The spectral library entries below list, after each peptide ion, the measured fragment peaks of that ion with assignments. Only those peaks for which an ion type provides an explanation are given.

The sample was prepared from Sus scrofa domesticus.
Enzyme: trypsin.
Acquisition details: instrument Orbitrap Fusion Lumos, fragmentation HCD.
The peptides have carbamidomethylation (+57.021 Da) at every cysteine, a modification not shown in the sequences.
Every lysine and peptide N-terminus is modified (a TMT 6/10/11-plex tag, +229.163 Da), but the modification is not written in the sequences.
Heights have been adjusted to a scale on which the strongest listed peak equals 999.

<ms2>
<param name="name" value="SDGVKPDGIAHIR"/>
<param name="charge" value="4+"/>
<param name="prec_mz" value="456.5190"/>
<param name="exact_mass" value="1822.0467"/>
<mass>666.404 579.332 496.299 489.251 473.290 432.229 425.262 288.203 230.170 175.119 110.071</mass>
<intensity>85 121 136 246 163 158 98 86 999 214 112</intensity>
<ann>"y6" "b7²⁺" "y4" "b3" "b5²⁺" "b2" "y3" "y2" "cleaved tag" "y1" "imm H"</ann>
</ms2>
Estimated confidence: 99%